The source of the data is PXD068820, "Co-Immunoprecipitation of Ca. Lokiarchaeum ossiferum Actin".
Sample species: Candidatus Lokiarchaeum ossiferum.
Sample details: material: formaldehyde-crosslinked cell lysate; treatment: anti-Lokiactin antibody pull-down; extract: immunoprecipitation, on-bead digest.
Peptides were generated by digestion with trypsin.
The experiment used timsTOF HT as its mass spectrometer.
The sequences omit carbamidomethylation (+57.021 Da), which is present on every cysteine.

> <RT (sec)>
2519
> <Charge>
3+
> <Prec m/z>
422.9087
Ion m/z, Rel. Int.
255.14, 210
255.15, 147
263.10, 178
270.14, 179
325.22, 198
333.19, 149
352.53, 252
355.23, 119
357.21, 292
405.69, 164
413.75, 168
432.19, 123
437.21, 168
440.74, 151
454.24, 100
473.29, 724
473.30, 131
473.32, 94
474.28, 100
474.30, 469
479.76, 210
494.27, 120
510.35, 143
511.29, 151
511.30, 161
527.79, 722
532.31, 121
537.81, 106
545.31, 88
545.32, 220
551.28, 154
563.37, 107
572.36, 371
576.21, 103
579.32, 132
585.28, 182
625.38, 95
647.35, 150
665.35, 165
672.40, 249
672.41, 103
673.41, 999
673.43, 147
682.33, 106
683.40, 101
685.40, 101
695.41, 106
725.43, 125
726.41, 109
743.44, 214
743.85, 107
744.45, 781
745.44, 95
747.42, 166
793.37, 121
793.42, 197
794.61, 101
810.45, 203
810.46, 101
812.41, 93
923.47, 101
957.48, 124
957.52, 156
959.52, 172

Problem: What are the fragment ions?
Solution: y4 (511.30), y7 (810.45), y8 (957.52), y9(2+) (527.79), y3-17 (357.21), y4-17 (494.27), y7-17 (793.42)

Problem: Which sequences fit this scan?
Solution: IVPFDALHQVK
Assignment confidence: 0.99
Other possibilities: none found

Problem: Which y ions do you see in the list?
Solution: y4, y7, y8 and y9.